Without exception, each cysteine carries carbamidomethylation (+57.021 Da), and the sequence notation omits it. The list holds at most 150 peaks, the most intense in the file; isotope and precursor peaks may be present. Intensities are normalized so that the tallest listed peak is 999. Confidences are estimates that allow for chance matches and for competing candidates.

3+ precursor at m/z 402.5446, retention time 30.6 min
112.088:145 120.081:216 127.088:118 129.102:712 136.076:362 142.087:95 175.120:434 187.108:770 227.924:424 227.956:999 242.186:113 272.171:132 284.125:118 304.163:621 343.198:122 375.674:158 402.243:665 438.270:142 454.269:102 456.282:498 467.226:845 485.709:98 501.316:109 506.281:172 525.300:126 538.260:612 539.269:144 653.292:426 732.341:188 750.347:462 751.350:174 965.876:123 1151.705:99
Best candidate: DVKLPDAYER
ID confidence: high
Modifications: none | Formula: C53H84N14O18 | Calculated mass: 1204.6088 Da | Error: +2.6 ppm | Bond coverage: 7 of 9 | Order taken from the database: D1-K3
What each peak is: 112.088 [R-17 immonium], 136.076 [Y immonium], 175.120 [y1], 187.108 [a2], 242.186 [int(KL)], 284.125 [int(PDA)], 304.163 [y2], 343.198 [b3], 375.674 [y6^2+], 438.270 [b4-18], 454.269 [int(KLPD)], 456.282 [b4], 467.226 [y3], 538.260 [y4], 539.269 [y4 13C], 653.292 [y5], 732.341 [y6-18], 750.347 [y6], 751.350 [y6 13C]

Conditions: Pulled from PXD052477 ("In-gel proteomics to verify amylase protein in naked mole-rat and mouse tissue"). The study covers Mus musculus and Heterocephalus glaber. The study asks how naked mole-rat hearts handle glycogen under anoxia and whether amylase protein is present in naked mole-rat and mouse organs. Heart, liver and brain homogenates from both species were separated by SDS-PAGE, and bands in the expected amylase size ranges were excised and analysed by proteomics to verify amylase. Digestion was done with trypsin. Instrument: Orbitrap Exploris 480; fragmentation: HCD.